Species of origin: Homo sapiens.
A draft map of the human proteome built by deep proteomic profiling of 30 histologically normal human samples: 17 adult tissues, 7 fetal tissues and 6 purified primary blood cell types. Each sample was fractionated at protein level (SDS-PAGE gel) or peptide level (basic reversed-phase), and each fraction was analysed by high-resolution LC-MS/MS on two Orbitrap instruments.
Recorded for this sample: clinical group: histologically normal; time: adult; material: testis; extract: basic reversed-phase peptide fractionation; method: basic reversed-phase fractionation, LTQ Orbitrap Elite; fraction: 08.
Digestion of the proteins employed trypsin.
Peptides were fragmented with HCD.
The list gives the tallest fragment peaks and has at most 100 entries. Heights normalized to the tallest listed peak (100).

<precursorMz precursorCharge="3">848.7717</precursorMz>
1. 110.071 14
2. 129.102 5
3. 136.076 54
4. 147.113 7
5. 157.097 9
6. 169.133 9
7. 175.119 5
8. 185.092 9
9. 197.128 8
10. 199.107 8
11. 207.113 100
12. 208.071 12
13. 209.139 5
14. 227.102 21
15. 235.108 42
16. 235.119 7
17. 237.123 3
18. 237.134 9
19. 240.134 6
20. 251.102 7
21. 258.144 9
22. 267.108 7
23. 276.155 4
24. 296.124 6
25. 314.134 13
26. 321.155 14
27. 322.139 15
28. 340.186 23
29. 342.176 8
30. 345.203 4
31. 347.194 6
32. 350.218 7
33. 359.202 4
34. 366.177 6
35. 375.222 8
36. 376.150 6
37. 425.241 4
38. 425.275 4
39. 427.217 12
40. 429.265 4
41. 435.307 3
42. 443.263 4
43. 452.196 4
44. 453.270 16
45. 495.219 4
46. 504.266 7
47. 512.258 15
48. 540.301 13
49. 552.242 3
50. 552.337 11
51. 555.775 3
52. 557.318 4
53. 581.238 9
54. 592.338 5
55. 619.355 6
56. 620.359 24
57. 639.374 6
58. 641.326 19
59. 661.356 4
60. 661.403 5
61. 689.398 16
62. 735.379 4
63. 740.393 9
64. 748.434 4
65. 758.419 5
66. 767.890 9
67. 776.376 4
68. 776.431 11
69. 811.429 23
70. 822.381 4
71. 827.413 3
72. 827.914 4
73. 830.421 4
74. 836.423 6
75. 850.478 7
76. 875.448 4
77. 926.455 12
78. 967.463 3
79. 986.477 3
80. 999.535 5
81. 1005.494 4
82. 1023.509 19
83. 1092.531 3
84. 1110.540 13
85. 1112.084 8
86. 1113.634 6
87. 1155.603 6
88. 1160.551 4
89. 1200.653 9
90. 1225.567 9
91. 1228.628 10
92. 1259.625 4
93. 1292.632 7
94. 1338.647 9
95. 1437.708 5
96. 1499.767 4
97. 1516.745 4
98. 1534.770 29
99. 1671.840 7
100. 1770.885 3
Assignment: AYSPELIVHPVLDSPN[Deamidated]AVHEVEK [very strong, 99%]
Theoretical neutral mass: 2543.2908 Da
Precursor error: +1.0 ppm
Matched intensity: 73%
Organism: Homo sapiens
Precursor neutral mass: 2543.293 Da
Fragment ions:
immonium H: 110.071
y1-H2O: 129.102
immonium Y: 136.076
y1: 147.113
int SP-CO: 157.097
int PV-CO: 169.133
int SP: 185.092
int PV: 197.128
int PE-CO: 199.107
a2: 207.113
int VH-CO: 209.139
int PE: 227.102
b2: 235.108
int HP: 235.119
int VH: 237.134
int YS: 251.102
y2-H2O: 258.144
int HE: 267.108
y2: 276.155
int SPE-H2O: 296.124
int SPE: 314.134
b3: 322.139
int PEL: 340.186
int IVH: 350.218
int VHE: 366.177
y3: 375.222
int PVLD: 425.241
int SPEL: 427.217
int PELI: 453.270
int HEVE: 495.219
y4: 504.266
y9^2: 512.258
int PELIV: 552.337
y10^2: 555.775
y5: 641.326
int PELIVH: 689.398
y6: 740.393
y14^2: 767.890
y7: 811.429
y15-H2O^2: 827.413
y15-H2O^2 M+1: 827.914
y15^2: 836.423
y8: 926.455
y9-H2O: 1005.494
y9: 1023.509
y10-H2O: 1092.531
y10: 1110.540
y20^2: 1112.084
y21^2: 1155.603
y11: 1225.567
y22-NH3^2: 1228.628
y12: 1338.647
y13: 1437.708
y14: 1534.770
y15: 1671.840
y16: 1770.885